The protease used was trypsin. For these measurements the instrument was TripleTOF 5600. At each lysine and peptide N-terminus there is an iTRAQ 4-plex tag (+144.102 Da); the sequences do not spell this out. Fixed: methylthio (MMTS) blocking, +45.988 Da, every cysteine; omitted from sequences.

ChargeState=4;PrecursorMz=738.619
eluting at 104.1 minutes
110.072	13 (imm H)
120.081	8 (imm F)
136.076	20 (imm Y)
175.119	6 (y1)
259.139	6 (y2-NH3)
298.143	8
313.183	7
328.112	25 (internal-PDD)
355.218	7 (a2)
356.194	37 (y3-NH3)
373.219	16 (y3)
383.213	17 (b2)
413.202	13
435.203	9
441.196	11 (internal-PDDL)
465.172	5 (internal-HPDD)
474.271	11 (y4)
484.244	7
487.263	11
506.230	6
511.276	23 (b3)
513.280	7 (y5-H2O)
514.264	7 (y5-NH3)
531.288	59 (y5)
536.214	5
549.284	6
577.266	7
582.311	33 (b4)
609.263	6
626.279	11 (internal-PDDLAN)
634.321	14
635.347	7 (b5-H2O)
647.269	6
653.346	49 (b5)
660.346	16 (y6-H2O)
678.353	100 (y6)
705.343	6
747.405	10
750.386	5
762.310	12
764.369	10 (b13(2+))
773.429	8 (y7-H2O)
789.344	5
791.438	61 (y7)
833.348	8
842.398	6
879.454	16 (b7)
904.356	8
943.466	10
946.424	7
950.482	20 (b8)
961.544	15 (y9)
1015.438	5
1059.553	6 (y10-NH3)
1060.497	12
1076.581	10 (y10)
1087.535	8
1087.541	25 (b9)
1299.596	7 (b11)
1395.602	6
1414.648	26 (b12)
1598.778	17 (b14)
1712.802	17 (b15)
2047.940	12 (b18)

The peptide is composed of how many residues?
Peptide length = 26 residues.

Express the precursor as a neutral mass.
2950.447 Da, where the mass equals 4 times (m/z − 1.00728).

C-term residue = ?
It is arginine (R).

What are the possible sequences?
1) THQAAPEAHPDDLANYDGIIFGTPTR | 99%

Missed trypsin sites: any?
Zero.

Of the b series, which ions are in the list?
b2, b3, b4, b5, b7, b8, b9, b11, b12, b13, b14, b15 and b18.

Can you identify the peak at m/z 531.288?
The ion y5 accounts for m/z 531.288: the last 5 residues (GTPTR), charge 1+.